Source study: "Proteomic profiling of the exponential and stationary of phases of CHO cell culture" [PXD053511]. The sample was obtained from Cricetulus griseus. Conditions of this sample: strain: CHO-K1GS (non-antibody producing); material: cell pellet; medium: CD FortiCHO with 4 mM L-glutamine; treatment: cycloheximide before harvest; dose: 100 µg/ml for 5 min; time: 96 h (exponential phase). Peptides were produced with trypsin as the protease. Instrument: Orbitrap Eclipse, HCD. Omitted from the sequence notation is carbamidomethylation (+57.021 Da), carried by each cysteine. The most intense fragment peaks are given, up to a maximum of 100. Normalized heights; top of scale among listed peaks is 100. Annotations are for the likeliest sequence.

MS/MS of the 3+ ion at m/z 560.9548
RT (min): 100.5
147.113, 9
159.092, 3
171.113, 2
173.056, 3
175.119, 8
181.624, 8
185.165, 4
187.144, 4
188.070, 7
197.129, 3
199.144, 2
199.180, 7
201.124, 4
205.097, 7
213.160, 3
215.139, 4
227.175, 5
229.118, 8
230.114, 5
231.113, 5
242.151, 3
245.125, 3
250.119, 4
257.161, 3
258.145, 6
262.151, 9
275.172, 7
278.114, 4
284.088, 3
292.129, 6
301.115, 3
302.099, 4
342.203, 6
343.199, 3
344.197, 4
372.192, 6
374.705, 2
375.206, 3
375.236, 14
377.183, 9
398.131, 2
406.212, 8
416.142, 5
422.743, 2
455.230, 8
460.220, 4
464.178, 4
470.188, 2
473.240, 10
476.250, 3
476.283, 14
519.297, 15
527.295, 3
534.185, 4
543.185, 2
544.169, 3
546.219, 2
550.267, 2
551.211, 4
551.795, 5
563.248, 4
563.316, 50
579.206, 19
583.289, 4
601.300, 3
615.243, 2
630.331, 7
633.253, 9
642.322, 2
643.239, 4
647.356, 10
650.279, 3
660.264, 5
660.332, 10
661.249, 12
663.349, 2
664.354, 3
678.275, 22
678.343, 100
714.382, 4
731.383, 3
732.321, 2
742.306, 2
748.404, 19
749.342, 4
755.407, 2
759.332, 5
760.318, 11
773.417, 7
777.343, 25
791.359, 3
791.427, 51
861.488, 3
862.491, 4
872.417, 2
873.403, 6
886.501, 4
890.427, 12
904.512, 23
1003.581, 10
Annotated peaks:
  175.119 y1 +R
  262.151 y2 +S
  375.236 y3 +L
  476.283 y4 +T
  563.316 y5 +S
  678.343 y6 +D
  791.427 y7 +L
  904.512 y8 +L
  1003.581 y9 +V
  173.056 b2 +DG
  302.099 b3 +E
  416.142 b4 +N
  579.206 b5 +Y
  678.275 b6 +V
  777.343 b7 +V
  890.427 b8 +L
  245.125 y2-NH3
  660.332 y6-H2O
  773.417 y7-H2O
  886.501 y8-H2O
  284.088 b3-H2O
  398.131 b4-H2O
  660.264 b6-H2O
  661.249 b6-NH3
  759.332 b7-H2O
  760.318 b7-NH3
  872.417 b8-H2O
  873.403 b8-NH3
  551.211 a5
  650.279 a6
  185.165 internal-VL-CO
  187.144 internal-TL-CO
  197.129 internal-TL-H2O
  199.144 internal-VV
  199.180 internal-LL-CO
  201.124 internal-LS
  213.160 internal-VL
  215.139 internal-TL
  227.175 internal-LL
  229.118 internal-LD
  250.119 internal-NY-CO
  278.114 internal-NY
  301.115 internal-GEN
  342.203 internal-LLD
  377.183 internal-NYV
  464.178 internal-GENY
  476.250 internal-NYVV
Top candidate: DGENYVVLLDSTLSR
Match confidence: very high, 99%
Runners-up: n/a
Elemental formula: C72H117N19O27
Matched intensity: 67%
Bond coverage: 13 of 14
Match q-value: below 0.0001
Observed mass: 1679.843 Da
Residues the ladder does not order: D1-G2